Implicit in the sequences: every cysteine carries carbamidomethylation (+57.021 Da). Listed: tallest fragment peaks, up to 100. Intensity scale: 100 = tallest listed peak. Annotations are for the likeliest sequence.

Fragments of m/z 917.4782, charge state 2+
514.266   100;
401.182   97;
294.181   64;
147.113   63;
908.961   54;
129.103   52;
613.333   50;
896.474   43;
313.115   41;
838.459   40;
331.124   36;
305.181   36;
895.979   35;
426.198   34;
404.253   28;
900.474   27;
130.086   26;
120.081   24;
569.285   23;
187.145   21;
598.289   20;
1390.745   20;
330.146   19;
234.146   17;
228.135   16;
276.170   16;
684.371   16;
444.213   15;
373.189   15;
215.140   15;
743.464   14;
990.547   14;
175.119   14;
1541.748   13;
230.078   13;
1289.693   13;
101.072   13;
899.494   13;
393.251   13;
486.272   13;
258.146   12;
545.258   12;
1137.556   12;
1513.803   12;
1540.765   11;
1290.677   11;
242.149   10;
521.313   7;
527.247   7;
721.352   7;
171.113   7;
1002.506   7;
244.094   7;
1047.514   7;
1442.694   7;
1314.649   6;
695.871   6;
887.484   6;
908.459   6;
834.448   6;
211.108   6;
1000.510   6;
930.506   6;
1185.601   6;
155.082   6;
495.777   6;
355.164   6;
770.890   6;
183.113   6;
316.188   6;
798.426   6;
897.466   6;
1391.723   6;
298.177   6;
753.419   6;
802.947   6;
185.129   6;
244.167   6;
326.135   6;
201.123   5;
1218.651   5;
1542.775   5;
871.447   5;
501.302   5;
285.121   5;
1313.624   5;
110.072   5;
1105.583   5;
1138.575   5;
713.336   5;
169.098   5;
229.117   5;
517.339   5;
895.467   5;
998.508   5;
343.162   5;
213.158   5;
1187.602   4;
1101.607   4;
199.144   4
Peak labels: [(147.113, "y(1)"), (294.181, "y(2)"), (393.251, "y(3)"), (521.313, "y(4)"), (834.448, "y(7)"), (990.547, "y(8)"), (495.777, "y(8)^2"), (1105.583, "y(9)"), (1218.651, "y(10)"), (1289.693, "y(11)"), (1390.745, "y(12)"), (695.871, "y(12)^2"), (802.947, "y(14)^2"), (838.459, "y(15)^2"), (230.078, "b(2)"), (331.124, "b(3)"), (444.213, "b(4)"), (545.258, "b(5)"), (1000.510, "b(9)"), (1185.601, "b(11)"), (1313.624, "b(12)"), (721.352, "b(13)^2"), (1540.765, "b(14)"), (770.890, "b(14)^2"), (129.103, "y(1)-18"), (130.086, "y(1)-17"), (276.170, "y(2)-18"), (313.115, "b(3)-18"), (426.198, "b(4)-18"), (527.247, "b(5)-18"), (598.289, "b(6)-18"), (908.459, "p-18^2"), (908.961, "p-17^2"), (298.177, "int. TLT-18"), (316.188, "int. TLT"), (101.072, "Imm-Q"), (120.081, "Imm-F")]
Candidate peptides:
#1 (carb)-DATLTALDRGQQQVFK (0.99)
Mass error: +2.1 ppm
Bond coverage: 14 of 15
Source protein: Trifunctional enzyme subunit alpha, mitochondrial (HADHA, P40939)

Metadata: The sample comes from Homo sapiens. Conditions of this sample: method: Q Exactive, LC-MS/MS. Digestion was done with trypsin. The experiment used HCD for fragmentation.